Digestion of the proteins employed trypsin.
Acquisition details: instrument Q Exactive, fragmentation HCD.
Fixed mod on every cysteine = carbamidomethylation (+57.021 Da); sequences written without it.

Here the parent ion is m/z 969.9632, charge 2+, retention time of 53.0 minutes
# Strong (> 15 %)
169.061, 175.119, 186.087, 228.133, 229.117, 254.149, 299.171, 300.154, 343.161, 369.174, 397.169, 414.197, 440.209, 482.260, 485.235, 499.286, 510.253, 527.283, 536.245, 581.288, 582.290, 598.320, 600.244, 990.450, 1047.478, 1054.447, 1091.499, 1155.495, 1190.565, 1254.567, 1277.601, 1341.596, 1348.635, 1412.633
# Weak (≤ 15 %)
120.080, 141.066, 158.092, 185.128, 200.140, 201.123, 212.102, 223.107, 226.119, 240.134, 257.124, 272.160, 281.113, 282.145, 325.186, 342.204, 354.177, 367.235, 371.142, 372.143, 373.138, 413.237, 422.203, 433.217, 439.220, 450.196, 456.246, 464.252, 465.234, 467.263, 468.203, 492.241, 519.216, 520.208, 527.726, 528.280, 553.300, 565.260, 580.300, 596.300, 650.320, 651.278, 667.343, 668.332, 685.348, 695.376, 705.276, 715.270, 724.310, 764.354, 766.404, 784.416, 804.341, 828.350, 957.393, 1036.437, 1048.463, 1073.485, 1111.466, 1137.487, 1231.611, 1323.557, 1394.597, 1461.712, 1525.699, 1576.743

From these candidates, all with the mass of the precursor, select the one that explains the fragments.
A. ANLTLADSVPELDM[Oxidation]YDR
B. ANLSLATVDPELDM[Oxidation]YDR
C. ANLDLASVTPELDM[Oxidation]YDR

Result: C, ANLDLASVTPELDM[Oxidation]YDR.

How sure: 0.99
Explained peaks: 990.450 y8-CH4SO, 186.087 b2, 1155.495 y9, 1054.447 y8, 1091.499 y9-CH4SO, 175.119 y1, 414.197 b4, 1277.601 y11-CH4SO, 1341.596 y11, 1348.635 y12-CH4SO, 1412.633 y12, 527.283 b5, 536.245 y4-CH4SO, 1254.567 y10, 299.171 b3, 600.244 y4, 397.169 b4-NH3, 1190.565 y10-CH4SO, 598.320 b6, 229.117 int(LD), 581.288 b6-NH3, 254.149 int(LAS-H2O), 228.133 int(NL), 510.253 b5-NH3, 343.161 int(NLD), 300.154 int(DLA), 169.061 b2-NH3, 499.286 a5, 764.354 y6-CH4SO, 685.348 b7, 201.123 int(VT), 828.350 y6, 519.216 y8-NH3++, 715.270 y5, 342.204 int(LDL), 766.404 b8-H2O, 185.128 int(LA), 1461.712 y13-CH4SO, 1525.699 y13, 158.092 a2, 668.332 b7-NH3, 1576.743 y14-CH4SO, 1137.487 y9-H2O, 200.140 int(NL-CO), 667.343 b7-H2O, 413.237 int(LDLA), 282.145 b3-NH3, 272.160 int(LAS), 1036.437 y8-H2O, 580.300 b6-H2O, 456.246 int(NLDL), 957.393 y7, 527.726 y8++, 784.416 b8